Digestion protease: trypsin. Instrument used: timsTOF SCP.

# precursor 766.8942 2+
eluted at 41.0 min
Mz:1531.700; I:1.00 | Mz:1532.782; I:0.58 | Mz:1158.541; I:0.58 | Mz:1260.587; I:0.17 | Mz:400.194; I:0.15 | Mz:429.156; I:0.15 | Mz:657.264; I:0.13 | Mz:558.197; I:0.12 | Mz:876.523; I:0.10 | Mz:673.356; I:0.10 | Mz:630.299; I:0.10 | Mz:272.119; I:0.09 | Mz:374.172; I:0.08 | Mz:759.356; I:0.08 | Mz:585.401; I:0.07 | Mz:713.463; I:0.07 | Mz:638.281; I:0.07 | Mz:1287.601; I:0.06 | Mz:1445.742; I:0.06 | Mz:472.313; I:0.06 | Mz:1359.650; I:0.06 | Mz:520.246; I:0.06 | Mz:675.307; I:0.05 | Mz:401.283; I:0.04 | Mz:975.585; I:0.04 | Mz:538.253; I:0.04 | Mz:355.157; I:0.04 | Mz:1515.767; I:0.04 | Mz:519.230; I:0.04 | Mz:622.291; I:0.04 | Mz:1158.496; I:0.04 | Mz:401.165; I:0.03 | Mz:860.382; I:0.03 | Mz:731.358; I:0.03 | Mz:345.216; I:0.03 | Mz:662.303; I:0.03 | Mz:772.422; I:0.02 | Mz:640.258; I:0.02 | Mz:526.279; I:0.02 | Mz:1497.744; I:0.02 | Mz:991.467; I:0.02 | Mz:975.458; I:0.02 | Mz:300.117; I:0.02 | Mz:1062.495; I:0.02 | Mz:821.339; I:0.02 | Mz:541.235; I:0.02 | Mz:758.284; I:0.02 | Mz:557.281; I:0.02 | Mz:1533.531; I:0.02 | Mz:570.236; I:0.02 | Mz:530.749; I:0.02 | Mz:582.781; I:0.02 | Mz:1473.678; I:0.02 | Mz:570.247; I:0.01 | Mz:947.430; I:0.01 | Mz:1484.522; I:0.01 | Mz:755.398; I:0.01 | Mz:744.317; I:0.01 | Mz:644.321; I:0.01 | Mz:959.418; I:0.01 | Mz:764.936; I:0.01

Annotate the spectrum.
a3 = 272.12; b3 = 300.12; a4 = 401.17; y3 = 401.28; b4 = 429.16; y4 = 472.31; b5 = 558.20; y5 = 585.40; b6 = 657.26; y6 = 713.46; y7 = 876.52; y8 = 975.59; y12 = 1445.74; p = 1532.78

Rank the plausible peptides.
- SPDEEVYQLALLR (0.99)

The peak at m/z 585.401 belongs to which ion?
The ion y5 accounts for m/z 585.401: the last 5 residues (LALLR), charge 1+.

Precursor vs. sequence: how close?
The computed m/z is 766.9014; the error is therefore -9.4 ppm.